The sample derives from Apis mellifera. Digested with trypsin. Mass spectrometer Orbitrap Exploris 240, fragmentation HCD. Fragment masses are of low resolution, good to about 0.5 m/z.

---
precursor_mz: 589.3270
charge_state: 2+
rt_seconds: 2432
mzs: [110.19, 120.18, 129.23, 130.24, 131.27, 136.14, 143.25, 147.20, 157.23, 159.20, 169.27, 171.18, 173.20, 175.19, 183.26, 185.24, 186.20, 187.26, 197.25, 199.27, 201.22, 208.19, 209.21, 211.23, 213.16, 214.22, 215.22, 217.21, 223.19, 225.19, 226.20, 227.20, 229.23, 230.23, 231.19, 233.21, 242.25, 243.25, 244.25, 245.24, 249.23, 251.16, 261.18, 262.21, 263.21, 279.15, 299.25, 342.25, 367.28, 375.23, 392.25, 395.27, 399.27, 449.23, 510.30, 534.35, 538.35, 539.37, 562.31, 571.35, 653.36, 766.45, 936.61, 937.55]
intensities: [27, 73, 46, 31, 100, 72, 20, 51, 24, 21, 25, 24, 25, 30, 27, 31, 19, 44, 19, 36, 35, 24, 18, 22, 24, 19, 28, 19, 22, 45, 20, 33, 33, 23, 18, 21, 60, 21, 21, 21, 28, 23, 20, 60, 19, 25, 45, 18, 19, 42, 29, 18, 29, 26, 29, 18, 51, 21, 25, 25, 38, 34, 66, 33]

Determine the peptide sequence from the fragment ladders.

Precursor: m/z 589.3270; charge: 2+; neutral mass: 1176.639 Da.

y series, C-terminal end first, starting from the mass of water plus a proton (19.018):
y1 147.20: +128.18 = K/Q
y2 262.21: +115.01 = D
y3 375.23: +113.02 = L/I
y4 538.35: +163.12 = Y
y5 653.36: +115.01 = D
y6 766.45: +113.09 = L/I
y8 936.61: +170.16 = a gap consistent with A + V, or G + L/I
What is left from the last y ion to MH+: 241.04 = a gap consistent with K/Q + L/I

b ladder, read from the N-terminal end, beginning with a proton (1.007):
b2 242.25: +241.24 = a gap consistent with K/Q + L/I
b3 299.25: +57.00 = G

Given the precursor mass, the b ion at 299.25 and the y ion at 766.45 break bonds that are 112.95 apart: L/I

Partial sequence: (241.24 Da)GLLDYLD(K/Q). I and L are not distinguished.

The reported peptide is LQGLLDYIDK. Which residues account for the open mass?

241.24 = LQ (calculated 241.143)
Its calculated mass is 1176.639 Da, and the precursor gives 1176.639.

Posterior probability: 99%
Assignments: 147.20 (y(1)), 262.21 (y(2)), 375.23 (y(3)), 538.35 (y(4)), 653.36 (y(5)), 766.45 (y(6)), 936.61 (y(8)), 242.25 (b(2)), 299.25 (b(3)), 129.23 (y(1)-H2O), 225.19 (b(2)-NH3), 395.27 (b(4)-NH3), 136.14 (immonium Y), 539.37 (y(4) iso1), 937.55 (y(8) iso1)